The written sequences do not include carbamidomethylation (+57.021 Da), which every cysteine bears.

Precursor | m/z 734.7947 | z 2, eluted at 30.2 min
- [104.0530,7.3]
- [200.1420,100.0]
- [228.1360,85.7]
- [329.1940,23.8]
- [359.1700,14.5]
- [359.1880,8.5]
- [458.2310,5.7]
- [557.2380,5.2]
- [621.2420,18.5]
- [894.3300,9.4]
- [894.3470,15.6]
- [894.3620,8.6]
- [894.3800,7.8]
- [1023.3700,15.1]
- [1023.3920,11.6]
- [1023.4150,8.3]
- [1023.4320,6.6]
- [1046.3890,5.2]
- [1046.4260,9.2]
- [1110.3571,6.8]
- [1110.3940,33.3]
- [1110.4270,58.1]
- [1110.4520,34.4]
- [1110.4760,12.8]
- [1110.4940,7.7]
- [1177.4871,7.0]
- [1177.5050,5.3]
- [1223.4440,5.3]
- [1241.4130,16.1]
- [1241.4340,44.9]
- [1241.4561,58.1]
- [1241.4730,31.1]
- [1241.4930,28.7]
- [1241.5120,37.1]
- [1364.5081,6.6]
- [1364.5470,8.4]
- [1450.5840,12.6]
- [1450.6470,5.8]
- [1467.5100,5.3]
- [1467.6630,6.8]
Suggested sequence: NIMSECEM[Oxidation]EPGR
Probability: 99%
Mods: oxidation on M8 | Molecular formula: C56H93N17O23S3 | Theoretical neutral mass: 1467.5792 Da | Cleavages seen: 6 of 11 | Taxon: Gossypium hirsutum | Precursor neutral mass: 1467.575 Da
Labelled peaks: imm(M) (104.05), a2 (200.14), b2 (228.14), y3 (329.19), b3 (359.17), y4 (458.23), b5-H2O (557.24), y10++ (621.24), y7 (894.35), y8 (1023.39), y9-CH4SO (1046.43), y9 (1110.43), y10-H2O (1223.44), y10 (1241.46)

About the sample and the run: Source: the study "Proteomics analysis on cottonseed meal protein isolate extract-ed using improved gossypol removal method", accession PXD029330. The biological material was derived from Gossypium hirsutum. Recorded for this sample: material: cottonseed meal protein isolate; treatment: gossypol removal (phosphoric acid in ethanol). The protease used was trypsin. The measurements were made on TripleTOF 6600.